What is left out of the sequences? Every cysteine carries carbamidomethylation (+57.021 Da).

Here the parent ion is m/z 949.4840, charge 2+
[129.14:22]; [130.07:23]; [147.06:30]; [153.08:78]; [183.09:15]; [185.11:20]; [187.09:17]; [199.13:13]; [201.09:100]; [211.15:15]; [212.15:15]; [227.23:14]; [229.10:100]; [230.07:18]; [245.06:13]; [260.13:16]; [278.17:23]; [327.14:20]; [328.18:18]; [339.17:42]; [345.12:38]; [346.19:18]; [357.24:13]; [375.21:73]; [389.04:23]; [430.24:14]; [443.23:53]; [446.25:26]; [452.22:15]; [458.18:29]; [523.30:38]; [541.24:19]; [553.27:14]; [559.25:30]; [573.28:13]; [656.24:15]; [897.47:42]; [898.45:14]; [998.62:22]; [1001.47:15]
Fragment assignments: 147.06 y1 +K, 278.17 y2 +M, 375.21 y3 +P, 446.25 y4 +A, 559.25 y5 +L, 897.47 y8 +PIQ, 998.62 y9 +T, 229.10 b2 +PM, 328.18 b3 +V, 443.23 b4 +D, 1001.47 b9, 129.14 y1-H2O, 130.07 y1-NH3, 260.13 y2-H2O, 357.24 y3-H2O, 541.24 y5-H2O, 211.15 b2-H2O, 201.09 a2, 898.45 y8 iso1
Best candidate: PMVDPSCITPIQLAPMK
Conf.: firm
Modifications: only the fixed ones | Elemental formula: C83H140N20O24S3 | Error: +1.2 ppm | Explained intensity: 58% | Protein: Serine/threonine-protein kinase PAK 5 (Pak5, D4A280) | Location: 52-68 | Protein's organism: Rattus norvegicus | Observed mass: 1896.953 Da

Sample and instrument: Sample: Rattus norvegicus. The sample: material: cortical neuron lysate; time: 7 days in vitro; extract: GST-14-3-3 epsilon pull-down. Protease: trypsin. Spectra were acquired on Orbitrap Fusion. Fragment tolerance: 0.5 m/z.